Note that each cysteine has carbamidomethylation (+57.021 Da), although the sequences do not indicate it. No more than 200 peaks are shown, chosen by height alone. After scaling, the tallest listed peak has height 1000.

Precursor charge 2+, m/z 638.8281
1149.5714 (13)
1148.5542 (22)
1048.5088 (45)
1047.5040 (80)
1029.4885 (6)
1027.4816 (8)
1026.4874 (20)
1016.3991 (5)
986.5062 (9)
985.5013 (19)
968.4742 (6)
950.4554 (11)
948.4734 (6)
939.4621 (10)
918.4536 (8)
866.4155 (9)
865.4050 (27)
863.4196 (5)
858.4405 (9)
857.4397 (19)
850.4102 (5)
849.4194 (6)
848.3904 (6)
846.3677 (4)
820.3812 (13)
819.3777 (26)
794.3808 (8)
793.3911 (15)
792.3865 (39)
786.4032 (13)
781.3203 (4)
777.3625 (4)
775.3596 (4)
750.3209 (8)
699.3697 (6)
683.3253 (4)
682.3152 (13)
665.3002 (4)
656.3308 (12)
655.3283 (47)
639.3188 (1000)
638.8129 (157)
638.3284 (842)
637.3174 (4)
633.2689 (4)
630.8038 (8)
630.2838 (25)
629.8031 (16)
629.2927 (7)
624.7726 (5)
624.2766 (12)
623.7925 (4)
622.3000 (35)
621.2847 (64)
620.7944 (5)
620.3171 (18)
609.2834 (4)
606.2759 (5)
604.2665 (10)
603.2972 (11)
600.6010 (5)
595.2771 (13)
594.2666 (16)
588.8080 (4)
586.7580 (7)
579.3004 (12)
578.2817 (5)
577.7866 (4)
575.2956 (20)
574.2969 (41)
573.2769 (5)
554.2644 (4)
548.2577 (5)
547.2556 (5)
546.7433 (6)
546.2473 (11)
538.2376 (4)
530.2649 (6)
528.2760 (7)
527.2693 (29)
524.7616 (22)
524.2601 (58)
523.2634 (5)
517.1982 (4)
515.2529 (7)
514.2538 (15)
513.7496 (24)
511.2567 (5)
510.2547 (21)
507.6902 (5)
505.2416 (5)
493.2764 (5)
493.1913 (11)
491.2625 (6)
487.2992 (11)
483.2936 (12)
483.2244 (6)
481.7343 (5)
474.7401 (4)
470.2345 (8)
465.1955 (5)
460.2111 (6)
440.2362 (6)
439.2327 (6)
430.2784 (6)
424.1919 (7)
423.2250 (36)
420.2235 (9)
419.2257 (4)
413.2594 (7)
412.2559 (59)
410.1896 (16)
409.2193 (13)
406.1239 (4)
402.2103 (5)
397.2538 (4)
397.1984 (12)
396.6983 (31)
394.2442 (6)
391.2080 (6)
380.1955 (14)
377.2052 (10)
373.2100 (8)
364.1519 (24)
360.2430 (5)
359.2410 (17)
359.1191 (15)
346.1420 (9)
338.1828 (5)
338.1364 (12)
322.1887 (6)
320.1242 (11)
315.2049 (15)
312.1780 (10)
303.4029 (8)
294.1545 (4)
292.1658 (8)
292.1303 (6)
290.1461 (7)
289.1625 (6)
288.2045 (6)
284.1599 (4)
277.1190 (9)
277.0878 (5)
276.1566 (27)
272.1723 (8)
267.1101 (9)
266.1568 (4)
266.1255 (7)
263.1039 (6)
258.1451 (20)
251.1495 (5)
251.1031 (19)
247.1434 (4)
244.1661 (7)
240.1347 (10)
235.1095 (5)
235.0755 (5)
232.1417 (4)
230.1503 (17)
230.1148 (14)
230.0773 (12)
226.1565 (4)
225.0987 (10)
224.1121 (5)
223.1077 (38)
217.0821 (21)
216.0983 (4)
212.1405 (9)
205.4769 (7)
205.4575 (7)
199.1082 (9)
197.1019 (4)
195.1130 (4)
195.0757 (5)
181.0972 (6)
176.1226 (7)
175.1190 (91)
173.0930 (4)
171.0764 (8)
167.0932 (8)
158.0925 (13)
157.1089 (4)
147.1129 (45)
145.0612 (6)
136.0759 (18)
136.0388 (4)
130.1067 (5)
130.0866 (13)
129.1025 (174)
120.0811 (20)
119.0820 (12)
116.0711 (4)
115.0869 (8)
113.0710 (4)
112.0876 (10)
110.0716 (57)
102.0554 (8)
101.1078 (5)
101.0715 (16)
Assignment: KYQASSEAPPAK
Posterior probability: 90%
Molecular formula: C56H89N15O19
Precursor mass error: -3.3 ppm
Matched intensity: 12%
From protein: ATP-dependent DNA helicase DDX31 (DDX31, Q9H8H2)
Location: 138-149
Organism: Homo sapiens
Observed mass: 1275.642 Da
Labelled peaks: imm. Q 101.0715 | a1 101.1078 | imm. E 102.0554 | y1-H2O 129.1025 | y1-NH3 130.0866 | y1-H2O iso1 130.1067 | imm. Y 136.0759 | y1 147.1129 | b2 292.1658 | y3 315.2049 | y4-H2O 394.2442 | b3-H2O 402.2103 | y4 412.2559 | y4 iso1 413.2594 | b3 420.2235 | b9++ 481.7343 | y5 483.2936 | b4 491.2625 | b10++ 530.2649 | y7 699.3697 | y8 786.4032 | b7 794.3808 | b8-NH3 848.3904 | y9 857.4397 | y9 iso1 858.4405 | b8 865.4050 | b8 iso1 866.4155 | y10-NH3 968.4742 | y10 985.5013 | y10 iso1 986.5062 | y11 1148.5542

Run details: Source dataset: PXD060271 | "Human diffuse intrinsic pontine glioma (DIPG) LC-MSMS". The sample material stems from Homo sapiens. Experimental condition: material: cells; extract: anti-Flag immunoprecipitation. The protease here was trypsin. The instrument in this experiment was Q Exactive HF; ions were fragmented by HCD.